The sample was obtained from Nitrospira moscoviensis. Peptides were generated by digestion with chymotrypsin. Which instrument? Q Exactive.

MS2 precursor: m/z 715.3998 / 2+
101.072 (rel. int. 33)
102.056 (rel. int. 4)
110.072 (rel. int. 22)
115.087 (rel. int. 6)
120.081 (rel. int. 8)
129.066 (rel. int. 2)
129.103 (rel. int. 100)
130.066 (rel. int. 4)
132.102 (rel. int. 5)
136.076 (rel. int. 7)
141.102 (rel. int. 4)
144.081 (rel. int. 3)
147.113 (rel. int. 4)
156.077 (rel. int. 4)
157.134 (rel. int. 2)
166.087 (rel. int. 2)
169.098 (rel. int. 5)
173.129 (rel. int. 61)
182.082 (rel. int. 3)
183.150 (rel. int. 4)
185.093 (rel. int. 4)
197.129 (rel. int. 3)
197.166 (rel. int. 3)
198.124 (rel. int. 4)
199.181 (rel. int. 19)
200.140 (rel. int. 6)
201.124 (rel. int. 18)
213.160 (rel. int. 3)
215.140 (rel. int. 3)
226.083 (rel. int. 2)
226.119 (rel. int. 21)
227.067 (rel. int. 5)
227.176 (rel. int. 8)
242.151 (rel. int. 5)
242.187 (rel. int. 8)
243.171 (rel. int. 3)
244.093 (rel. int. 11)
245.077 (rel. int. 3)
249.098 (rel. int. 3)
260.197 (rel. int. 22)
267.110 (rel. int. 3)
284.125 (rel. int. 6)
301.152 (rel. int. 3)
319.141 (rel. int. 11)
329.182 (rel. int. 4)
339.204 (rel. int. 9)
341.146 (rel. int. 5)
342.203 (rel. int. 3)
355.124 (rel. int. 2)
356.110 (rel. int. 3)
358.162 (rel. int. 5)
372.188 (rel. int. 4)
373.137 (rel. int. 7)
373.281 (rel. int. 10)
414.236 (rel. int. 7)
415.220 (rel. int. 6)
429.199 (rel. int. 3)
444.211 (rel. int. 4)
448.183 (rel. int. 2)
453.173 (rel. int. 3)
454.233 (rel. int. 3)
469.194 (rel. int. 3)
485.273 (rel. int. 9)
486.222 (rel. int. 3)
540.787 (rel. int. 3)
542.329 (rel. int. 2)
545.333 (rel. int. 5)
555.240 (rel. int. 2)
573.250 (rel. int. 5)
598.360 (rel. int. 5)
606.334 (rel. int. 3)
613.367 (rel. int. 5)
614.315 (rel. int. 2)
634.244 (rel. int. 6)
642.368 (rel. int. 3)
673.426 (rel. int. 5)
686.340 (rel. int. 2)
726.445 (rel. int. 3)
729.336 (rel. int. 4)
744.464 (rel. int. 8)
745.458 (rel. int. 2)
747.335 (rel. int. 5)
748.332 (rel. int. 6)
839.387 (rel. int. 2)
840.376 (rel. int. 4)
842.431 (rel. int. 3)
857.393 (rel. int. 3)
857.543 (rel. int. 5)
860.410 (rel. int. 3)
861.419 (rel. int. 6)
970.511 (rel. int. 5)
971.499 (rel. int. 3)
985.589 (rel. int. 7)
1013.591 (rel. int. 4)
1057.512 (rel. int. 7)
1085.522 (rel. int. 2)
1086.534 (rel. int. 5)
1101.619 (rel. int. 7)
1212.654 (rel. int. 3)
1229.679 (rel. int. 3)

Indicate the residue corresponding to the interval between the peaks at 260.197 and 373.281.
The gap amounts to 113.084; the matching residue is leucine or isoleucine (L/I) at residue mass 113.084.

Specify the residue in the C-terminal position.
L/I (leucine or isoleucine).

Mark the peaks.
imm. Q = 101.072 | imm. E = 102.056 | y1 = 132.102 | a2 = 173.129 | b2 = 201.124 | y2-H2O = 242.187 | y2-NH3 = 243.171 | y2 = 260.197 | internal KGD = 301.152 | b3 = 329.182 | internal QDE-H2O = 355.124 | internal DEI = 358.162 | internal AKGD = 372.188 | internal QDE = 373.137 | y3 = 373.281 | internal KGDI = 414.236 | internal DEIA = 429.199 | b4 = 444.211 | internal LQDE = 486.222 | y5 = 545.333 | b5-H2O = 555.240 | b5 = 573.250 | y11-H2O 2+ = 606.334 | y6 = 673.426 | b6 = 686.340 | y7-H2O = 726.445 | y7 = 744.464 | y8 = 857.543 | b10 = 1057.512 | y10 = 1101.619 | y11-NH3 = 1212.654 | y11 = 1229.679

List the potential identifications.
SLQDEIAKGDIKL
Probability: 99%

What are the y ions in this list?
y1, y2, y3, y5, y6, y7, y8, y10 and y11.

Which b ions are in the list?
b2, b3, b4, b5, b6 and b10.

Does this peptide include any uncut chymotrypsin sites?
Missed sites: 1, after L2.

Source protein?
OmpA-like domain-containing protein (NITMOv2_2507, A0A0K2GD97), residues 363 to 375.